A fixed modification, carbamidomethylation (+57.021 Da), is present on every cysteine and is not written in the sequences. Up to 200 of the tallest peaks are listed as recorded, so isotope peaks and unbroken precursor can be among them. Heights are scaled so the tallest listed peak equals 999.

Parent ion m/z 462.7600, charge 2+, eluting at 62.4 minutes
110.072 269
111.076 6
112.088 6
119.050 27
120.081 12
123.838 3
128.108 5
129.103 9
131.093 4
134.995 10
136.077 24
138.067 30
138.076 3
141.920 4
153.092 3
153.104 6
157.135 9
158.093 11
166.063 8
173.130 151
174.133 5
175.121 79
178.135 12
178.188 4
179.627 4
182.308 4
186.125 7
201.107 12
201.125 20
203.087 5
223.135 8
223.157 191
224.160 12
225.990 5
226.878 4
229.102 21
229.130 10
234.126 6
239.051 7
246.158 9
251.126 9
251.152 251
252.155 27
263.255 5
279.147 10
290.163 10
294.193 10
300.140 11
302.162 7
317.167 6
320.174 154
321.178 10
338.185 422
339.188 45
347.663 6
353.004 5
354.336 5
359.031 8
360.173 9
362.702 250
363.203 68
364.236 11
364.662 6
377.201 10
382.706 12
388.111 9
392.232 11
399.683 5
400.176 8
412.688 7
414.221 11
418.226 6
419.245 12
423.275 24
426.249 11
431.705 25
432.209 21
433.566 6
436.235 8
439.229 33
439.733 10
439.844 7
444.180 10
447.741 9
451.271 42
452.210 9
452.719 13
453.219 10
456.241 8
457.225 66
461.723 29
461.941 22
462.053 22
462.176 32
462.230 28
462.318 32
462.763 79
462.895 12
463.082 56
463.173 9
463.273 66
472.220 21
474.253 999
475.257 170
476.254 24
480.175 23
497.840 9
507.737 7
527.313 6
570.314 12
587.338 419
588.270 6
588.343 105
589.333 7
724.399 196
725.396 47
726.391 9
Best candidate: SLHLPMAR, 99%
Modified residues: none | Chemical formula: C40H69N13O10S | Monoisotopic mass: 923.5011 Da | Mass error: +4.7 ppm | Backbone bonds with an ion: 7 of 7 | From protein: Tyrosine-protein phosphatase non-receptor type 14 (PTPN14, Q15678) | Position in protein: 660-667 | Organism: Homo sapiens | Measured neutral mass: 923.505 Da | Order not fixed by the main ion series: none
Identified fragments:
110.07  immonium H
111.08  immonium H iso1
112.09  immonium R-NH3
158.09  y1-NH3
173.13  a2
174.13  a2 iso1
175.12  y1
201.11  internal PM-CO
201.13  b2
203.09  internal MA
223.16  internal LH-CO
224.16  internal LH-CO iso1
229.10  internal PM
229.13  y2-NH3
246.16  y2
251.15  internal LH
252.16  internal LH iso1
300.14  internal PMA
320.17  b3-H2O
321.18  b3-H2O iso1
338.19  b3
339.19  b3 iso1
360.17  y3-NH3
362.70  y6++
363.20  y6++ iso1
364.24  internal LHL
377.20  y3
419.25  y7++
423.28  a4
451.27  b4
456.24  y4-H2O
457.23  y4-NH3
462.76  parent++
474.25  y4
475.26  y4 iso1
570.31  y5-NH3
587.34  y5
588.34  y5 iso1
724.40  y6
725.40  y6 iso1

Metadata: The sample analysed here came from Homo sapiens. Enzymatic digestion was performed using trypsin. Fragmentation type: HCD.